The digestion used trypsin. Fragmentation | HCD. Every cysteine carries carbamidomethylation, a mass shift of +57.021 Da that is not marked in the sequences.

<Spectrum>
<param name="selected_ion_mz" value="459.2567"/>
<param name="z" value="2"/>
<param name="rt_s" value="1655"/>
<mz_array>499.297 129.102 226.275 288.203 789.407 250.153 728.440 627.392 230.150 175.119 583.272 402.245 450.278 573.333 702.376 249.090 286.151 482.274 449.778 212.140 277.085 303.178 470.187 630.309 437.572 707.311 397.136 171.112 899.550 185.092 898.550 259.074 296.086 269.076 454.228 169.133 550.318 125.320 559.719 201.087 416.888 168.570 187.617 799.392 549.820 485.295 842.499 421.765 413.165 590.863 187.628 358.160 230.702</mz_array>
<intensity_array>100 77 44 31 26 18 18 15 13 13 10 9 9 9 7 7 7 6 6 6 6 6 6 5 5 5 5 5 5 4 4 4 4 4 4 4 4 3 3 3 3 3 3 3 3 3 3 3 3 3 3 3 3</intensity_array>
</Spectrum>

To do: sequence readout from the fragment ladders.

The precursor has m/z 459.2567 and charge 2+, which gives a neutral mass of 916.499 Da.

y series, reading in from the C-terminus, initial value water plus a proton (19.018):
y1 175.119: +156.101 = R
y2 288.203: +113.084 = L/I
y? 573.333: +285.130 = a gap that fits E + R, or V + W (order open)
y? 702.376: +129.043 = E
y? 789.407: +87.031 = S
Whole peptide (MH+) minus the last y ion: 128.10 = K

These singly charged ions give only part of the sequence: KSE{285.130}LR. Any L could be I.

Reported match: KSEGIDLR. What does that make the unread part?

The gap of 285.130 is GID, calculated 285.132.
The peptide's calculated mass is 916.498 Da.

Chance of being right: 0.99
Fragment ions:
* 288.203 = y2
* 789.407 = y7
* 175.119 = y1
* 573.333 = y5
* 702.376 = y6
* 630.309 = b6